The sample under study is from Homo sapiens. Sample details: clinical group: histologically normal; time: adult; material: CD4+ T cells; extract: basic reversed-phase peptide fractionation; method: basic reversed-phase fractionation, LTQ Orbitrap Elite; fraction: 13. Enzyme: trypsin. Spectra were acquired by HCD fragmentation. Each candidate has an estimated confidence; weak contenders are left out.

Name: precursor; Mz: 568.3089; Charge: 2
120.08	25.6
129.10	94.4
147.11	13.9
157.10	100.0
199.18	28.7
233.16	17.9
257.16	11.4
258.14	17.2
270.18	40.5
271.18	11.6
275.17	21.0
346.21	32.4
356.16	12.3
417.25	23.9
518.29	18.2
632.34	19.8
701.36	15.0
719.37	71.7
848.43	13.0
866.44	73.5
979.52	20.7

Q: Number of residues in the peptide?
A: Length: 10 residues.

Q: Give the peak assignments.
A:
147.11 y1 +K
275.17 y2 +Q
346.21 y3 +A
518.29 y5 +TA
632.34 y6 +N
866.44 y8 +FS
979.52 y9 +L
157.10 b1 +[Carbamyl]-L
270.18 b2 +L
417.25 b3 +F
719.37 b6 +SNT
257.16 y2-H2O
258.14 y2-NH3
848.43 y8-H2O
701.36 b6-H2O
129.10 a1
120.08 imm(F)

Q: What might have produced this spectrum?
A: [Carbamyl]-LLFSNTAAQK 99%

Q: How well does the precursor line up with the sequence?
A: The calculated m/z equals 568.3089; accordingly, the error equals -0.1 ppm.

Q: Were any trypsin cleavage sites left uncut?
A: Count: 0.